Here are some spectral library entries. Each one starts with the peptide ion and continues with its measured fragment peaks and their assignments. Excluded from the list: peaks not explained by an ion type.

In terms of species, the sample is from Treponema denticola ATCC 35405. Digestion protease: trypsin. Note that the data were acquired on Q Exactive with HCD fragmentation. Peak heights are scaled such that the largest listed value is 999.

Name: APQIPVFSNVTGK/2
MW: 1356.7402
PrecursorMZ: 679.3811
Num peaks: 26
120.081 229 F immonium
129.102 448 y1-H2O
130.086 132 y1-NH3
141.102 326 a2
147.113 288 y1
169.097 268 b2
169.134 339 int PV-CO
197.129 480 int PV
198.123 112 int PQ-CO
204.134 149 y2
226.119 939 int PQ
279.145 223 b3-H2O
297.156 693 b3
305.182 303 y3
339.203 224 int PQI
344.197 226 int PVF
382.246 278 a4
404.251 122 y4
410.240 207 b4
448.219 126 int VFSN
518.295 130 y5
545.272 245 int PVFSN
605.326 247 y6
644.340 331 int PVFSNV
752.394 356 y7
948.516 999 y9
Match probability: 99%

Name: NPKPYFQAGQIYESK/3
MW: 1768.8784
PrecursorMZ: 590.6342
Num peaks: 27
120.081 999 F immonium
129.066 105 int AG
129.102 381 y1-H2O
130.086 98 y1-NH3
136.076 373 Y immonium
147.113 144 y1
186.088 248 int GQ
195.076 159 b2-NH3
212.103 60 b2
216.134 79 y2-H2O
226.155 93 int PK
233.129 154 int PY-CO
234.145 382 y2
257.125 172 int QAG
261.123 156 int PY
293.113 88 int YE
299.171 82 int GQI
323.171 130 b3-NH3
345.177 190 y3-H2O
363.188 98 y3
408.191 96 int PYF
526.252 279 y4
583.289 71 b5-NH3
600.315 143 b5
639.335 120 y5
747.389 98 b6
824.416 118 y7
Match probability: 99%

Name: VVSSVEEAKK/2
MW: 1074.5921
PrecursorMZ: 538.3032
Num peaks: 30
129.102 569 y1-H2O
130.086 54 y1-NH3
147.113 106 y1
159.114 49 int VS-CO
171.149 999 a2
175.071 26 int SS
187.107 51 int VS
199.144 261 b2
200.139 109 int AK
229.118 56 int VE
256.129 102 int VSS-H2O
257.197 34 y2-H2O
259.091 65 int EE
274.140 40 int VSS
275.208 110 y2
312.119 29 int EEA-H2O
330.129 54 int EEA
346.245 128 y3
355.200 25 b4-H2O
358.161 52 int VEE
403.182 61 int SSVE
429.198 33 int VEEA
457.277 39 y4-H2O
475.286 74 y4
604.332 96 y5
703.397 74 y6
790.435 66 y7
859.454 30 y8-H2O
877.462 458 y8
976.530 55 y9
Match probability: 99%